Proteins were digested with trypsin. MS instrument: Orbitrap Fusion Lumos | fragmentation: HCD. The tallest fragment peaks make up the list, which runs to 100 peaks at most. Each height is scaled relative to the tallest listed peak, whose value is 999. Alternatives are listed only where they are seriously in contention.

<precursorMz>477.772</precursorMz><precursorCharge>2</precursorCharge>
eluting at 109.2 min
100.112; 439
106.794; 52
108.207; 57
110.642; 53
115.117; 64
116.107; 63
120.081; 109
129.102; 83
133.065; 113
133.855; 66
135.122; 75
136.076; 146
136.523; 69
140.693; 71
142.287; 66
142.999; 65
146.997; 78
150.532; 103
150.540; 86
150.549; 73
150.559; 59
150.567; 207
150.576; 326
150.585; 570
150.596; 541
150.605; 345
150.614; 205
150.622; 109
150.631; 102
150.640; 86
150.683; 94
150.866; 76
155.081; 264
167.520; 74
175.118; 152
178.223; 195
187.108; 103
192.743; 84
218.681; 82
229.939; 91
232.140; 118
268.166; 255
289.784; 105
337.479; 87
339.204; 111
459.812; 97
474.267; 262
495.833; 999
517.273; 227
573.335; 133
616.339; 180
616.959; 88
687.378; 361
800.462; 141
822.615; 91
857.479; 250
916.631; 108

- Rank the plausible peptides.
  PGLAVGLDGR
Match probability: 99%

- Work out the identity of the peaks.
  y7 at 687.378 | b2 at 155.081 | b3 at 268.166 | y9 at 857.479 | y5 at 517.273 | y6 at 616.339 | y1 at 175.118 | y8 at 800.462 | y2 at 232.140 | b4 at 339.204

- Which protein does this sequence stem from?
  Fibrillin-1 (FBN1, P35555), residues 641 to 650.

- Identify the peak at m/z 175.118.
  The ion y1 gives the peak at m/z 175.118; it corresponds to the last residue (R), charge 1+.

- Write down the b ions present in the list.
  b2, b3 and b4.